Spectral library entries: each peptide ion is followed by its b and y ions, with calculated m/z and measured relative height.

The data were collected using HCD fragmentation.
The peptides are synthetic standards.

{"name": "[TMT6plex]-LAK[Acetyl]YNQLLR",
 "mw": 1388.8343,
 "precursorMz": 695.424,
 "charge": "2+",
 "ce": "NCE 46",
 "msms": [[175.119, 100, "y1"], [288.203, 12, "y2"], [343.254, 48, "b1"], [401.287, 10, "y3"], [414.291, 34, "b2"], [495.285, 4, "b6 2+"], [529.346, 5, "y4"], [584.397, 60, "b3"], [643.389, 4, "y5"], [747.460, 14, "b4"], [806.452, 5, "y6"], [861.503, 16, "b5"], [976.557, 3, "y7"], [989.562, 5, "b6"], [1047.595, 9, "y8"]]}

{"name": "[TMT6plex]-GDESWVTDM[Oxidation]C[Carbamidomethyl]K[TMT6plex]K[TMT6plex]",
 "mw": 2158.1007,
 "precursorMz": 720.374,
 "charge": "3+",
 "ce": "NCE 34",
 "msms": [[287.192, 12, "b1"], [367.270, 33, "y2 2+"], [376.276, 52, "y1"], [402.219, 98, "b2"], [447.286, 26, "y3 2+"], [520.803, 100, "y4 2+"], [531.261, 52, "b3"], [578.317, 12, "y5 2+"], [618.293, 60, "b4"], [628.841, 17, "y6 2+"], [678.375, 10, "y7 2+"], [733.534, 14, "y2"], [771.415, 7, "y8 2+"], [804.373, 64, "b5"], [814.931, 14, "y9 2+"], [879.452, 10, "y10 2+"], [892.423, 12, "b11 2+"], [903.441, 43, "b6"], [1004.489, 14, "b7"], [1119.516, 81, "b8"]]}

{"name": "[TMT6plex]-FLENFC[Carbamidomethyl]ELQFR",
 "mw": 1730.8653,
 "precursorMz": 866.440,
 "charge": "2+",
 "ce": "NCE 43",
 "msms": [[175.119, 80, "y1"], [322.187, 19, "y2"], [377.239, 100, "b1"], [450.246, 14, "y3"], [490.323, 49, "b2"], [563.330, 44, "y4"], [619.365, 59, "b3"], [692.373, 8, "y5"], [733.408, 89, "b4"], [880.477, 39, "b5"], [999.472, 17, "y7"], [1040.507, 21, "b6"], [1113.515, 27, "y8"], [1169.550, 26, "b7"], [1242.557, 12, "y9"], [1355.641, 18, "y10"], [1557.761, 9, "b10"]]}

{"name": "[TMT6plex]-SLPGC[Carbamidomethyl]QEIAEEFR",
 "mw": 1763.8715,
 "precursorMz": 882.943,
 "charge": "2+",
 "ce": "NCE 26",
 "msms": [[175.119, 15, "y1"], [317.202, 35, "b1"], [322.187, 40, "y2"], [430.286, 100, "b2"], [451.230, 14, "y3"], [527.339, 2, "b3"], [580.273, 3, "y4"], [584.361, 3, "b4"], [651.310, 6, "y5"], [668.304, 14, "y11 2+"], [724.846, 11, "y12 2+"], [744.391, 4, "b5"], [764.394, 12, "y6"], [872.450, 3, "b6"], [893.436, 3, "y7"], [1001.492, 14, "b7"], [1021.495, 3, "y8"], [1114.576, 10, "b8"], [1181.526, 2, "y9"], [1185.614, 5, "b9"], [1238.547, 5, "y10"], [1314.656, 9, "b10"], [1335.600, 73, "y11"], [1443.699, 16, "b11"], [1448.684, 7, "y12"], [1590.767, 4, "b12"]]}

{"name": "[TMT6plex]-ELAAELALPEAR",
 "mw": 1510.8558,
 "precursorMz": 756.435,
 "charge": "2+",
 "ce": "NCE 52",
 "msms": [[175.119, 68, "y1"], [246.156, 70, "y2"], [359.213, 100, "b1"], [375.199, 1, "y3"], [472.297, 35, "b2"], [543.334, 44, "b3"], [585.336, 3, "y5"], [614.371, 33, "b4"], [656.373, 3, "y6"], [743.414, 48, "b5"], [769.457, 3, "y7"], [856.498, 8, "b6"], [927.535, 2, "b7"]]}

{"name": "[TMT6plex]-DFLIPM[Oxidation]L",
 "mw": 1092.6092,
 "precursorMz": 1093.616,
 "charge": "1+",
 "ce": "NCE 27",
 "msms": [[345.197, 3, "b1"], [376.190, 8, "y3"], [489.274, 1, "y4"], [492.266, 5, "b2"], [605.350, 31, "b3"], [718.434, 100, "b4"], [815.486, 1, "b5"], [962.522, 1, "b6"]]}

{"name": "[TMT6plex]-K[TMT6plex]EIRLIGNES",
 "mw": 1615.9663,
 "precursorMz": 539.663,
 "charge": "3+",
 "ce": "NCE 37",
 "msms": [[106.050, 28, "y1"], [235.092, 2, "y2"], [294.218, 7, "b1 2+"], [349.135, 2, "y3"], [358.739, 33, "b2 2+"], [415.281, 12, "b3 2+"], [493.332, 16, "b4 2+"], [549.874, 7, "b5 2+"], [587.428, 3, "b1"], [606.416, 7, "b6 2+"], [634.926, 31, "b7 2+"], [691.948, 100, "b8 2+"], [716.471, 7, "b2"], [756.469, 20, "b9 2+"], [788.426, 5, "y7"], [901.510, 22, "y8"], [1030.553, 12, "y9"]]}

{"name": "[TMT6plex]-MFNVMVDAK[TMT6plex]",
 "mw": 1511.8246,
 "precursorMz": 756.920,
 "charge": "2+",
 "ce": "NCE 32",
 "msms": [[361.211, 39, "b1"], [376.276, 17, "y1"], [447.313, 100, "y2"], [508.279, 21, "b2"], [562.340, 27, "y3"], [622.322, 36, "b3"], [661.408, 21, "y4"], [721.390, 36, "b4"], [792.449, 38, "y5"], [852.431, 28, "b5"], [891.517, 12, "y6"], [951.499, 17, "b6"], [1005.560, 16, "y7"], [1066.526, 54, "b7"], [1137.563, 7, "b8"], [1152.628, 23, "y8"]]}

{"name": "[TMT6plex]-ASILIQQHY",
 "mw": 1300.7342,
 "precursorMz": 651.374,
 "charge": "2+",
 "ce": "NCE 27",
 "msms": [[301.207, 6, "b1"], [319.140, 75, "y2"], [388.239, 5, "b2"], [447.199, 9, "y3"], [501.323, 20, "b3"], [560.837, 63, "b8 2+"], [575.257, 8, "y4"], [614.407, 72, "b4"], [688.341, 5, "y5"], [727.492, 71, "b5"], [801.425, 4, "y6"], [855.550, 68, "b6"], [983.609, 100, "b7"], [1001.541, 3, "y8"]]}

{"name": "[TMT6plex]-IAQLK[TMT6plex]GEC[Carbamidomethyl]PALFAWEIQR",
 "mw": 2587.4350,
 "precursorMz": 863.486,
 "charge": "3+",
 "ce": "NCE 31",
 "msms": [[175.119, 31, "y1"], [303.178, 5, "y2"], [343.254, 42, "b1"], [414.291, 17, "b2"], [416.262, 31, "y3"], [506.850, 42, "b5 2+"], [535.360, 8, "b6 2+"], [542.350, 17, "b3"], [545.304, 9, "y4"], [599.882, 77, "b7 2+"], [615.835, 6, "y10 2+"], [655.434, 11, "b4"], [679.897, 100, "b8 2+"], [695.850, 3, "y11 2+"], [728.423, 6, "b9 2+"], [731.383, 17, "y5"], [763.942, 57, "b10 2+"], [802.421, 24, "y6"], [820.484, 73, "b11 2+"], [894.018, 46, "b12 2+"], [929.537, 67, "b13 2+"], [949.489, 42, "y7"], [967.511, 22, "y14 2+"], [1022.576, 17, "b14 2+"], [1024.053, 19, "y15 2+"], [1062.573, 21, "y8"], [1087.098, 44, "b15 2+"], [1088.083, 34, "y16 2+"], [1123.601, 85, "y17 2+"], [1133.610, 9, "y9"], [1198.756, 10, "b7"], [1207.669, 25, "b17 2+"], [1230.663, 72, "y10"], [1358.787, 7, "b8"], [1390.694, 33, "y11"], [1519.736, 6, "y12"], [1576.758, 20, "y13"]]}

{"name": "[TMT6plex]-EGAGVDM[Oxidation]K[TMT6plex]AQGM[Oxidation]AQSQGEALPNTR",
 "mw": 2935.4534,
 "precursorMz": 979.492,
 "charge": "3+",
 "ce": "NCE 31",
 "msms": [[359.213, 20, "b1"], [487.271, 100, "b3"], [671.383, 40, "y6"], [731.392, 40, "b10 2+"], [758.388, 100, "b6"], [857.448, 20, "y8"], [1072.538, 40, "y10"], [1090.043, 40, "y18 2+"], [1133.546, 20, "b18 2+"], [1225.602, 60, "y21 2+"], [1271.634, 20, "y12"]]}

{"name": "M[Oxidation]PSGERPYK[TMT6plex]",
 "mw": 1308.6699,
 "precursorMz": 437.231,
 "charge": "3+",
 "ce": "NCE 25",
 "msms": [[245.095, 13, "b2"], [318.700, 29, "y3 2+"], [332.127, 1, "b3"], [337.650, 1, "b6 2+"], [376.276, 19, "y1"], [396.750, 11, "y4 2+"], [461.271, 7, "y5 2+"], [489.782, 39, "y6 2+"], [533.298, 86, "y7 2+"], [581.825, 100, "y8 2+"], [636.392, 17, "y3"]]}

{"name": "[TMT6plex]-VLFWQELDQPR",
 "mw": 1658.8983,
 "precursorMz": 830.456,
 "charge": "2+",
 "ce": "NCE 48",
 "msms": [[175.119, 52, "y1"], [272.172, 33, "y2"], [329.239, 100, "b1"], [400.230, 47, "y3"], [442.323, 65, "b2"], [515.257, 3, "y4"], [589.391, 42, "b3"], [628.341, 6, "y5"], [757.384, 2, "y6"], [775.470, 6, "b4"], [885.442, 2, "y7"], [903.529, 5, "b5"], [1032.572, 2, "b6"], [1071.522, 2, "y8"], [1218.590, 2, "y9"], [1331.674, 1, "y10"]]}